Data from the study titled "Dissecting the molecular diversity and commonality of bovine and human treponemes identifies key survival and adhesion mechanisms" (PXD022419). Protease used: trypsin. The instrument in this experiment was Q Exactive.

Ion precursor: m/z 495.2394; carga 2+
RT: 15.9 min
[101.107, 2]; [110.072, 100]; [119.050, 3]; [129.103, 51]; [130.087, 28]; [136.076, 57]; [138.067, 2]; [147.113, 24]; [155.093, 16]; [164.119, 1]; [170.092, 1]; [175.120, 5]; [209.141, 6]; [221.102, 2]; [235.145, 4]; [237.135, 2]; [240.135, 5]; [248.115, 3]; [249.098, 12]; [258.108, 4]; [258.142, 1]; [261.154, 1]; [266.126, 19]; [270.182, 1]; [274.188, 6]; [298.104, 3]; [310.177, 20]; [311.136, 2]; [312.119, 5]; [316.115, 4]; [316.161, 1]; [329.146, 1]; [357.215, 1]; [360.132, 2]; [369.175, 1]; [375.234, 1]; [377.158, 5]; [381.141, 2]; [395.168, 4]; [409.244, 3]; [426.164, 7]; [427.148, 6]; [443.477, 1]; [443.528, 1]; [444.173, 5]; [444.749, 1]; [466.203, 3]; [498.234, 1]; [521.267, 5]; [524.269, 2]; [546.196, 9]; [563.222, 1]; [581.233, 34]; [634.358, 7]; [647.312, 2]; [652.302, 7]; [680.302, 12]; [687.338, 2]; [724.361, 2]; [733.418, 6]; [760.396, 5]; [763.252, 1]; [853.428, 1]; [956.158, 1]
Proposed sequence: HQEADVYK (prob. 99%)
Molecular formula: C43H64N12O15
Calculated mass: 988.4614 Da
Precursor error: +2.9 ppm
Intensity explained: 76%
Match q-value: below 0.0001
Neutral mass: 988.464 Da
Stretches of unproven order: H1-Q2
Peak identities: 101.107 imm. K, 110.072 imm. H, 129.103 y1-H2O, 130.087 y1-NH3, 136.076 imm. Y, 147.113 y1, 248.115 b2-H2O, 249.098 b2-NH3, 258.108 int QE, 266.126 b2, 298.104 int EAD-H2O, 310.177 y2, 311.136 int QEA-H2O, 316.115 int EAD, 329.146 int QEA, 377.158 b3-H2O, 395.168 b3, 409.244 y3, 444.173 int QEAD, 466.203 b4, 524.269 y4, 563.222 b5-H2O, 581.233 b5, 652.302 a6, 680.302 b6, 724.361 y6